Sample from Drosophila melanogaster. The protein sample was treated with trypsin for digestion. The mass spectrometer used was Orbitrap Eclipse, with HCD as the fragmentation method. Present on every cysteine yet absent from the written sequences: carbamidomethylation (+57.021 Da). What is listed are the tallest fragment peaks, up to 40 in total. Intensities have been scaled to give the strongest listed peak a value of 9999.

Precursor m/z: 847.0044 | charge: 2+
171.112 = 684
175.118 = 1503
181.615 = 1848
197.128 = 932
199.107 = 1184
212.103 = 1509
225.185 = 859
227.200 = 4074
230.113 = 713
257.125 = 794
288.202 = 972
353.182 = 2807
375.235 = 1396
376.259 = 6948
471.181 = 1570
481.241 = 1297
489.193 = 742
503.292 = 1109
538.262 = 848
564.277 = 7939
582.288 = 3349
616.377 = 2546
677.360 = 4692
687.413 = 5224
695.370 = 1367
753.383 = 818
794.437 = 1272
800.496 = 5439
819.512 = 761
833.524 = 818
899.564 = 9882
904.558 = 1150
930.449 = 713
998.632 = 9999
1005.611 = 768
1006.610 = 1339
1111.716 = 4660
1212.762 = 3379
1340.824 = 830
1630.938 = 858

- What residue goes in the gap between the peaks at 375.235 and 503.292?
  A gap of 128.057 fits glutamine (Q), residue mass 128.059.

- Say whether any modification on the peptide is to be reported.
  Yes, this peptide has cyclisation to pyroglutamate on the N-terminus.

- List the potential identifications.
  (pyro)-QLQQTLVVIALQSLR
Assignment confidence: 99%

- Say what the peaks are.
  {"y1+ +R": 175.118, "y2+ +L": 288.202, "y3+ +S": 375.235, "y4+ +Q": 503.292, "y5+ +L": 616.377, "y6+ +A": 687.413, "y7+ +I": 800.496, "y8+ +V": 899.564, "y9+ +V": 998.632, "y10+ +L": 1111.716, "y11+ +T": 1212.762, "y12+ +Q": 1340.824, "b3+ +(pyro)-QLQ": 353.182, "b4+ +Q": 481.241, "b5+ +T": 582.288, "b6+ +L": 695.370, "b7+ +V": 794.437, "b5-H2O+": 564.277, "b6-H2O+": 677.360, "a2+": 197.128, "int. QT-H2O": 212.103, "int. QT": 230.113, "int. QQ": 257.125}

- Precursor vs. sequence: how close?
  That is an error of +0.5 ppm, since the calculated m/z is 847.0040.

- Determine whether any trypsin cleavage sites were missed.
  None were missed.

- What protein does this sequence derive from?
  Uncharacterized protein, isoform C (CG1295, M9MRV7), residues 581 to 595.